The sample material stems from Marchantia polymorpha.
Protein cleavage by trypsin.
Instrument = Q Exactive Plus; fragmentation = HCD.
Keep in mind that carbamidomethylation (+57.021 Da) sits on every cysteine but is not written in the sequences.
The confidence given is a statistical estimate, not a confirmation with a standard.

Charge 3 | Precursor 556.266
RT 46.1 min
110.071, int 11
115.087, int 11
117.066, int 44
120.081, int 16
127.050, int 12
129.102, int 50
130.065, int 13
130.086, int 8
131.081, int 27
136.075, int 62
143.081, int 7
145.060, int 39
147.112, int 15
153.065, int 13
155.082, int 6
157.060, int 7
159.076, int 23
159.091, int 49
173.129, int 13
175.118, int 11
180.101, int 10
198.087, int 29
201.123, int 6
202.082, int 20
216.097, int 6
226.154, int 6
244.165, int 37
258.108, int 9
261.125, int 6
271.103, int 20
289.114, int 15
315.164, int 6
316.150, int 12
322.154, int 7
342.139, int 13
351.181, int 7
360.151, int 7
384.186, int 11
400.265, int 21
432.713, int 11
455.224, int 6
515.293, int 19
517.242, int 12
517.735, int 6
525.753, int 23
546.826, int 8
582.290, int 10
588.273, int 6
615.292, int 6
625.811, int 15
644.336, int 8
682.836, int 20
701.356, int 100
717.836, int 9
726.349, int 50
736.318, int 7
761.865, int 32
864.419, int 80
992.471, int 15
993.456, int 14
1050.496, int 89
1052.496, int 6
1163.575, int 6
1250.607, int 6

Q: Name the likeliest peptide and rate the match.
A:
1. GSASNSIWYGEDRPK (almost certain)

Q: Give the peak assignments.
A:
701.356 y6
1050.496 y8
864.419 y7
136.075 immonium Y
726.349 y12++
129.102 y1-H2O
159.091 immonium W
117.066 a2
145.060 b2
244.165 y2
761.865 y13++
198.087 b3-H2O
131.081 int SA-CO
525.753 y8++
159.076 int SA
400.265 y3
682.836 y11++
202.082 int SN
271.103 int SNS-H2O
515.293 y4
289.114 int SNS
147.112 y1
625.811 y10++
173.129 int SI-CO
517.242 y8-NH3++
127.050 b2-H2O
432.713 y7++
582.290 y9++
717.836 y12-NH3++
644.336 y5
130.086 y1-NH3
351.181 y6++
360.151 int SASN
216.097 b3
1250.607 y10
1163.575 y9
315.164 int NSI
201.123 int SI
226.154 y2-H2O